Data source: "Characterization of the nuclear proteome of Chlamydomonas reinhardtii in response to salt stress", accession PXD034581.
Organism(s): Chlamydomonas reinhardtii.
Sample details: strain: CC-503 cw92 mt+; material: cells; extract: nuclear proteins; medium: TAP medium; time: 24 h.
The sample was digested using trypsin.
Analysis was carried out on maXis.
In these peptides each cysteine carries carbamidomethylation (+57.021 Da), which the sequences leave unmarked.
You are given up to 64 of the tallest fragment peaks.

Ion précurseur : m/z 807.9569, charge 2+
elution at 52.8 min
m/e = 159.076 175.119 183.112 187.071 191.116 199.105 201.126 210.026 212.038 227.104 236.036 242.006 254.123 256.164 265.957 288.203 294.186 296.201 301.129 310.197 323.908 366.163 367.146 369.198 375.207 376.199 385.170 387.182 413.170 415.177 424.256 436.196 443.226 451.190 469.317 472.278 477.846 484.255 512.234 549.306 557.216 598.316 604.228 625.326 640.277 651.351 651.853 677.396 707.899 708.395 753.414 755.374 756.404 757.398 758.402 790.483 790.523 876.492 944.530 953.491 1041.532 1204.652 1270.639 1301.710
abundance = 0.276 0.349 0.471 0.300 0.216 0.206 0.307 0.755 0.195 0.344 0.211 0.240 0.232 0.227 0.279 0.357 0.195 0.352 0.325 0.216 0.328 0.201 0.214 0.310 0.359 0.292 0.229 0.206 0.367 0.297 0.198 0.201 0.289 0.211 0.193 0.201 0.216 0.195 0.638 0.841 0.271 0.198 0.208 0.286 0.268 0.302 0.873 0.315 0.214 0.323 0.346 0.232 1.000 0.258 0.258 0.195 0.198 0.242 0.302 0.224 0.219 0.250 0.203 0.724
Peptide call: VTIPEGEVIKPGTFK - 99%
Modifications: none | Chemical formula: C75H123N17O22 | Bond coverage: 7 of 14 | Stretches of unproven order: V1-T2, E5-V8, P11-T13, F14-K15
What each peak is:
294.186  y2 +FK
549.306  y5 +PGT
677.396  y6 +K
790.483  y7 +I
1204.652  y11
1301.710  y12 +P
651.351  y12^2
707.899  y13^2 +I
201.126  b2 +VT
183.112  b2-H2O
296.201  b3-H2O
413.170  int PEGE
512.234  int PEGEV
708.395  y13^2 iso1